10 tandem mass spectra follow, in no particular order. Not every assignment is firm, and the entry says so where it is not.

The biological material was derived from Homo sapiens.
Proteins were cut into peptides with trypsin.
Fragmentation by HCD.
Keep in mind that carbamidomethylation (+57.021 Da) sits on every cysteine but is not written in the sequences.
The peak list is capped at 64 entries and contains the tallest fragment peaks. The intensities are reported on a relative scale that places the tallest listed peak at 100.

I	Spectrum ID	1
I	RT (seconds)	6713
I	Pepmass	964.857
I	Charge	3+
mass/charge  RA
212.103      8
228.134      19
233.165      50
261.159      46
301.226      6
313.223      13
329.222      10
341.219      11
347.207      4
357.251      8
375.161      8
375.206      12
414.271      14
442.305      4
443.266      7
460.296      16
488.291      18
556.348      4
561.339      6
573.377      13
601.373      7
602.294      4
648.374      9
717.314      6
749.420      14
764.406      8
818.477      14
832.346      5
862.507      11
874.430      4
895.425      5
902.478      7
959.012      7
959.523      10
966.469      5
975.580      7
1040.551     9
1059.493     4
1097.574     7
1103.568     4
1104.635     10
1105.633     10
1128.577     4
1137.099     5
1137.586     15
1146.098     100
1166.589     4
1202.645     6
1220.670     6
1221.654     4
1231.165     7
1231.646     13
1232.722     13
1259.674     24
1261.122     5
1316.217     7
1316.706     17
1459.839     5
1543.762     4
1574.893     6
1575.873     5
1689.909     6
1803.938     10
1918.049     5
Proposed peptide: LFIGGLPNYLNDDQVKELLTSFGPLK with an M+1 precursor (0.90)
Share of listed intensity explained: 77%
Bonds covered: 22 of 25
Taxon: Homo sapiens
Neutral mass: 2891.549 Da (M+1 peak)
Matched peaks:
| m/z | ion |
|---|---|
| 212.103 | PN internal |
| 228.134 | LN internal |
| 233.165 | a2+ |
| 261.159 | b2+ |
| 341.219 | IGGL internal |
| 357.251 | y3+ |
| 375.206 | y7++ |
| 414.271 | y4+ |
| 460.296 | a5+ |
| 488.291 | b5+ |
| 561.339 | y5+ |
| 573.377 | a6+ |
| 601.373 | b6+ |
| 602.294 | PNYLN internal |
| 648.374 | y6+ |
| 749.420 | y7+ |
| 862.507 | y8+ |
| 902.478 | y16++ |
| 959.012 | y17++ |
| 975.580 | y9+ |
| 1040.551 | y18++ |
| 1097.574 | y19++ |
| 1104.635 | y10+ |
| 1105.633 | y10+ iso1 |
| 1137.099 | y20-H2O++ |
| 1137.586 | y20-NH3++ |
| 1146.098 | y20++ |
| 1202.645 | b11+ |
| 1231.165 | y22++ |
| 1232.722 | y11+ |
| 1259.674 | y23++ |
| 1316.217 | y24++ |
| 1316.706 | b24++ |
| 1459.839 | y13+ |
| 1543.762 | b14-NH3+ |
| 1574.893 | y14+ |
| 1689.909 | y15+ |
| 1803.938 | y16+ |

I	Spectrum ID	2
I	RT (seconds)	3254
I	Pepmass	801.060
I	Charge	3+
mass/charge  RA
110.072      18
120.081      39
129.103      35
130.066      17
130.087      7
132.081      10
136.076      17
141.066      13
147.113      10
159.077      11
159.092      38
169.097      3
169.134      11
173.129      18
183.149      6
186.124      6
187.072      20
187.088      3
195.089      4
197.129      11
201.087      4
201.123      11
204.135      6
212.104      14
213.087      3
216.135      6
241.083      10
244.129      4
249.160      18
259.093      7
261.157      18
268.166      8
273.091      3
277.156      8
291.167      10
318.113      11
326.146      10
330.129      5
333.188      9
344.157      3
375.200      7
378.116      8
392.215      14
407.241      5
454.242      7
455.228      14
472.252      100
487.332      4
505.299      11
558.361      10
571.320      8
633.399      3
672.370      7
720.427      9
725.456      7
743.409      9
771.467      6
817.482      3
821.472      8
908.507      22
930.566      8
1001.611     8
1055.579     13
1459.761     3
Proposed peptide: GEMMDLQHGSLFFSTSKITSGK (0.99)
Share of listed intensity explained: 34%
Bonds covered: 12 of 21
Taxon: Homo sapiens
Neutral mass: 2400.158 Da
Matched peaks:
| m/z | ion |
|---|---|
| 110.072 | Imm-H |
| 120.081 | Imm-F |
| 129.103 | y1-H2O+ |
| 130.087 | y1-NH3+ |
| 147.113 | y1+ |
| 159.077 | a2+ |
| 186.124 | y2-H2O+ |
| 187.072 | b2+ |
| 204.135 | y2+ |
| 291.167 | y3+ |
| 318.113 | b3+ |
| 378.116 | MMD internal |
| 392.215 | y4+ |
| 505.299 | y5+ |
| 633.399 | y6+ |
| 720.427 | y7+ |
| 821.472 | y8+ |
| 908.507 | y9+ |
| 1055.579 | y10+ |

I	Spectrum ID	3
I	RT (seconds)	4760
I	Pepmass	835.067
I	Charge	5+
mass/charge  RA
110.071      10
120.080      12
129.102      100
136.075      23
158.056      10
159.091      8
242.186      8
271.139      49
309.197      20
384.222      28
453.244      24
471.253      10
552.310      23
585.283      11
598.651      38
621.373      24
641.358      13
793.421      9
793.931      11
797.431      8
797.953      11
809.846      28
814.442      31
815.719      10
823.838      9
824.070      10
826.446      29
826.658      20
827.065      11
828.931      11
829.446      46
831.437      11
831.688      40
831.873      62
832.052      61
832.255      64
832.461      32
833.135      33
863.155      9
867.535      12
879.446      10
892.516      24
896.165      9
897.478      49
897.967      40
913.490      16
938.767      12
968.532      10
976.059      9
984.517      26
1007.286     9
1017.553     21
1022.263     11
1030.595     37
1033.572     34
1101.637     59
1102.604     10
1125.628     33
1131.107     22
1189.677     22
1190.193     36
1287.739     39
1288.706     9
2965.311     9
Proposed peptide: STITSREIQTAVRLLLPGELAKHAVSEGTKAVTKYTSSK (0.60)
Neutral mass: 4170.299 Da
Matched peaks:
| m/z | ion |
|---|---|
| 110.071 | Imm-H |
| 129.102 | y1-H2O+ |
| 136.075 | Imm-Y |
| 585.283 | y5+ |
| 598.651 | y17+++ |
| 641.358 | y18+++ |
| 793.421 | y15++ |
| 814.442 | y7+ |
| 828.931 | y16++ |
| 897.478 | y17++ |
| 913.490 | y8+ |
| 984.517 | y9+ |
| 1033.572 | b19++ |
| 1125.628 | b21++ |
| 1189.677 | b22++ |

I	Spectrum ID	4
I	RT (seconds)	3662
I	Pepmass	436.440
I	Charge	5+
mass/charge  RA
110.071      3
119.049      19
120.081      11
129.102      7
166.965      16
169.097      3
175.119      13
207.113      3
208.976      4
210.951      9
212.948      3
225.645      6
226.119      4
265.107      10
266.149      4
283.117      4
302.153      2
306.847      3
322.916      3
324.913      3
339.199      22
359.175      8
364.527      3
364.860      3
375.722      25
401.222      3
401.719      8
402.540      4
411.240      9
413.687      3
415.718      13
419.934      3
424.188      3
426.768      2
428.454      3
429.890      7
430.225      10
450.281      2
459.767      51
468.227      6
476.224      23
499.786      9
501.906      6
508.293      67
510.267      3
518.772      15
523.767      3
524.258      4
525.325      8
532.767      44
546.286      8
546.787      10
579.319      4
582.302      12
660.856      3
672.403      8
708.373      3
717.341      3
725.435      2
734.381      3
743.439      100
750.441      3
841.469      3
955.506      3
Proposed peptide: FSPHRPDNLVPPAPQPPRR (0.90)
Share of listed intensity explained: 48%
Bonds covered: 8 of 18
Taxon: Homo sapiens
Neutral mass: 2177.164 Da
Matched peaks:
| m/z | ion |
|---|---|
| 110.071 | Imm-H |
| 120.081 | Imm-F |
| 169.097 | PA internal |
| 175.119 | y1+ |
| 207.113 | a2+ |
| 226.119 | PQ internal |
| 266.149 | PPA internal |
| 306.847 | y8+++ |
| 339.199 | y9+++ |
| 375.722 | y6++ |
| 411.240 | y7++ |
| 459.767 | y8++ |
| 476.224 | b8++ |
| 508.293 | y9++ |
| 523.767 | b9-H2O++ |
| 524.258 | b9-NH3++ |
| 525.325 | y4+ |
| 532.767 | b9++ |
| 582.302 | b10++ |
| 717.341 | PHRPDN internal |
| 750.441 | y6+ |

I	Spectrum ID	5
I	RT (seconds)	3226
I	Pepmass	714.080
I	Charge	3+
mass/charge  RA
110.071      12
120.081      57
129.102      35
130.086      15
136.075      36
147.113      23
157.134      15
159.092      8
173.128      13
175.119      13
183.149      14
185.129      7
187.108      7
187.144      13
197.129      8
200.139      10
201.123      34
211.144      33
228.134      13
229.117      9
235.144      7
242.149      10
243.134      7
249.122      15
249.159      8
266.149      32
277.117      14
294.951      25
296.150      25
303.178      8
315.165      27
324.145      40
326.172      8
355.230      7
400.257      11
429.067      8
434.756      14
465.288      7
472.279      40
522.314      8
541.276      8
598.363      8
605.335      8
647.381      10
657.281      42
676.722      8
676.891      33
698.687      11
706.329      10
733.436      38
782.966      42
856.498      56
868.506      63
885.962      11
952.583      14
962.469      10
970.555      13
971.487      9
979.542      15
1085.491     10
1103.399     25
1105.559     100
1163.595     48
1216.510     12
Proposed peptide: LSN[Deamidated]IFVIGKGNKPWISLPR (0.85) or LSNIFVIGKGNKPWISLPR with an M+1 precursor (0.05)
The extra dalton could be deamidation or an isotope peak.
Share of listed intensity explained: 34%
Bonds covered: 8 of 18
Taxon: Homo sapiens
Neutral mass: 2139.218 Da
Matched peaks for the first candidate:
| m/z | ion |
|---|---|
| 120.081 | Imm-F |
| 159.092 | Imm-W |
| 173.128 | a2+ |
| 175.119 | y1+ |
| 201.123 | b2+ |
| 228.134 | y4-NH3++ |
| 434.756 | y7++ |
| 472.279 | y4+ |
| 676.891 | y12++ |
| 733.436 | y13++ |
| 782.966 | y14++ |
| 856.498 | y15++ |
| 868.506 | y7+ |
| 970.555 | y17++ |

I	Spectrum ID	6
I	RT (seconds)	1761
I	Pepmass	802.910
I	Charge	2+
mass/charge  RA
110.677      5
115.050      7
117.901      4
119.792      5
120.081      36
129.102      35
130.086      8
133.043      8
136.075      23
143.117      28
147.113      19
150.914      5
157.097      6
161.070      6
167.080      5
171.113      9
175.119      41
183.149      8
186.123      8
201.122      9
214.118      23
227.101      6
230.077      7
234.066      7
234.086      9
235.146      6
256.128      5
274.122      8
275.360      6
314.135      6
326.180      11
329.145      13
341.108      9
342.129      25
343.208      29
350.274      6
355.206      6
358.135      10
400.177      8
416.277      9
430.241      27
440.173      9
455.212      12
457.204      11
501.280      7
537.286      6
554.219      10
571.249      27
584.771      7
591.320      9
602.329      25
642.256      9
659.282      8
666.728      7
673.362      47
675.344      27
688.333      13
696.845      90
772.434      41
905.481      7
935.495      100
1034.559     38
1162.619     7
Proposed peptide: [Carbamyl]-AVDNQVYVATASPAR (0.90)
Share of listed intensity explained: 54%
Bonds covered: 13 of 14
Taxon: Homo sapiens
Neutral mass: 1603.805 Da
Matched peaks:
| m/z | ion |
|---|---|
| 115.050 | b1+ |
| 136.075 | Imm-Y |
| 143.117 | VA-CO internal |
| 171.113 | VA internal |
| 175.119 | y1+ |
| 186.123 | a2+ |
| 214.118 | b2+ |
| 230.077 | DN internal |
| 256.128 | ASP internal |
| 326.180 | y3-NH3+ |
| 329.145 | b3+ |
| 343.208 | y3+ |
| 358.135 | DNQ internal |
| 430.241 | y4+ |
| 457.204 | VDNQ internal |
| 501.280 | y5+ |
| 554.219 | b5-NH3+ |
| 571.249 | b5+ |
| 602.329 | y6+ |
| 673.362 | y7+ |
| 772.434 | y8+ |
| 935.495 | y9+ |
| 1034.559 | y10+ |
| 1162.619 | y11+ |

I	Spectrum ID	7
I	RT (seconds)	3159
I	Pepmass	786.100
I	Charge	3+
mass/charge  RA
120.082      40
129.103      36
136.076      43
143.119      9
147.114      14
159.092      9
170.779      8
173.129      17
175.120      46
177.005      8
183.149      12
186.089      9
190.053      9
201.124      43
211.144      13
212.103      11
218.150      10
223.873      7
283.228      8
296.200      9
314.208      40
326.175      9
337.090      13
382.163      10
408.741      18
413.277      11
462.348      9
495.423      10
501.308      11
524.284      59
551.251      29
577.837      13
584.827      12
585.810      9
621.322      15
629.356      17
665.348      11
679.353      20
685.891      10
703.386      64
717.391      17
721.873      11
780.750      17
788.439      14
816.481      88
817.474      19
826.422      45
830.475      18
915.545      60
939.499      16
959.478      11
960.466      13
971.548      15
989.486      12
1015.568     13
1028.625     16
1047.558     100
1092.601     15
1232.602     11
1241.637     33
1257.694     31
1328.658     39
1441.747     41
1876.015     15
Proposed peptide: RTLFANIVLSGGSTLFKGFGDR (0.90)
Share of listed intensity explained: 48%
Bonds covered: 10 of 21
Taxon: Homo sapiens
Neutral mass: 2355.278 Da
Matched peaks:
| m/z | ion |
|---|---|
| 120.082 | Imm-F |
| 173.129 | LS-CO internal |
| 175.120 | y1+ |
| 186.089 | AN internal |
| 201.124 | LS internal |
| 408.741 | b7++ |
| 413.277 | IVLS internal |
| 551.251 | y5+ |
| 577.837 | b11-H2O++ |
| 621.322 | y12++ |
| 679.353 | y6+ |
| 703.386 | b6+ |
| 816.481 | b7+ |
| 826.422 | y7+ |
| 830.475 | b16-H2O++ |
| 915.545 | b8+ |
| 939.499 | y8+ |
| 1028.625 | b9+ |
| 1241.637 | y12+ |
| 1328.658 | y13+ |
| 1441.747 | y14+ |

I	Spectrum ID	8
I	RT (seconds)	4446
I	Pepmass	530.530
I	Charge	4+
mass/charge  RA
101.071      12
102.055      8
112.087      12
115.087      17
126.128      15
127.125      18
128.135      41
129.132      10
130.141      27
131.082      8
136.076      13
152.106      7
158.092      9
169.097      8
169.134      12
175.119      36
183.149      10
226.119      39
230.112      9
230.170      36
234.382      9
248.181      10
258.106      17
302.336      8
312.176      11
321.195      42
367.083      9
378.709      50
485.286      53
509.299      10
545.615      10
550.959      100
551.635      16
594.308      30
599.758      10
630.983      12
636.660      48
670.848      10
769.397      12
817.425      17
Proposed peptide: LPQEPGREQVVEDRPVGGR with an M+1 precursor (0.80) or LPQ[Deamidated]EPGREQVVEDRPVGGR (0.05)
Taxon: Homo sapiens
Neutral mass: 2118.091 Da (M+1 peak)
Matched peaks for the first candidate:
| m/z | ion |
|---|---|
| 101.071 | Imm-Q |
| 102.055 | Imm-E |
| 112.087 | Imm-R-NH3 |
| 158.092 | y1-NH3+ |
| 175.119 | y1+ |
| 183.149 | a2+ |
| 226.119 | PQ internal |
| 230.112 | QE-CO internal |
| 258.106 | QE internal |
| 321.195 | y6++ |
| 378.709 | y7++ |
| 485.286 | y5+ |
| 550.959 | y15+++ |
| 636.660 | y17+++ |
| 670.848 | y12++ |
| 817.425 | b14++ |

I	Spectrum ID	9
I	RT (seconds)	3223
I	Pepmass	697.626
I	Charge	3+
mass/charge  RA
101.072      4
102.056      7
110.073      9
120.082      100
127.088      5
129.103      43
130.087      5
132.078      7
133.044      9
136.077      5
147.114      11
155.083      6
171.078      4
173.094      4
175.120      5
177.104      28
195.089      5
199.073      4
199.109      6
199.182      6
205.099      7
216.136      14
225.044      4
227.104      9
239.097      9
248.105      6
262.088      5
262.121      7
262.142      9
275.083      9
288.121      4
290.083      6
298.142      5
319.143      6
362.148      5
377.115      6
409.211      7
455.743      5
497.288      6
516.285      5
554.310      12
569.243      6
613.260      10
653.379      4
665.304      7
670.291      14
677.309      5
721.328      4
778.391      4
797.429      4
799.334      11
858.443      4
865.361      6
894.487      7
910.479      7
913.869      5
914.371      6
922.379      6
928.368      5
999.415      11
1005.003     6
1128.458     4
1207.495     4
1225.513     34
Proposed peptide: [Carbamyl]-GFNCESKPEAEETCFDK (0.99)
Share of listed intensity explained: 66%
Bonds covered: 12 of 16
Taxon: Homo sapiens
Neutral mass: 2089.856 Da
Matched peaks:
| m/z | ion |
|---|---|
| 102.056 | Imm-E |
| 120.082 | Imm-F |
| 129.103 | y1-H2O+ |
| 130.087 | y1-NH3+ |
| 133.044 | Imm-C(cam) |
| 147.114 | y1+ |
| 199.109 | PE-CO internal |
| 216.136 | SK internal |
| 227.104 | PE internal |
| 248.105 | b2+ |
| 262.088 | TC internal |
| 262.121 | FN internal |
| 262.142 | y2+ |
| 275.083 | NC internal |
| 290.083 | CE internal |
| 298.142 | PEA internal |
| 362.148 | b3+ |
| 377.115 | CES internal |
| 409.211 | y3+ |
| 569.243 | y4+ |
| 613.260 | y10++ |
| 670.291 | y5+ |
| 677.309 | y11++ |
| 799.334 | y6+ |
| 865.361 | y14++ |
| 913.869 | y15-NH3++ |
| 914.371 | y15-NH3++ iso1 |
| 922.379 | y15++ |
| 999.415 | y8+ |
| 1128.458 | y9+ |
| 1207.495 | y10-H2O+ |
| 1225.513 | y10+ |

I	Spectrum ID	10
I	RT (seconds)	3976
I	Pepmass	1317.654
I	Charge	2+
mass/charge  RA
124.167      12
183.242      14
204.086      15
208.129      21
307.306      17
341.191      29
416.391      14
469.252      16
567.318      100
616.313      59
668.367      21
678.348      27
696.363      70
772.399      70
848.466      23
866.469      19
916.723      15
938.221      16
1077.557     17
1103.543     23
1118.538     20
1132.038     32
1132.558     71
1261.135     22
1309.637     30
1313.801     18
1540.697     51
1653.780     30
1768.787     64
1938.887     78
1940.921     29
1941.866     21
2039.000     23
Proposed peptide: [Carbamyl]-SARGPAIGIDLGTTYSCVGVFQHGK (0.90)
Share of listed intensity explained: 53%
Bonds covered: 9 of 24
Taxon: Homo sapiens
Neutral mass: 2633.293 Da
Matched peaks:
| m/z | ion |
|---|---|
| 341.191 | y3+ |
| 469.252 | y4+ |
| 616.313 | y5+ |
| 678.348 | b7-H2O+ |
| 696.363 | b7+ |
| 772.399 | y7+ |
| 848.466 | b9-H2O+ |
| 866.469 | b9+ |
| 1077.557 | b11-NH3+ |
| 1118.538 | y10+ |
| 1540.697 | y14+ |
| 1653.780 | y15+ |
| 1768.787 | y16+ |
| 1938.887 | y18+ |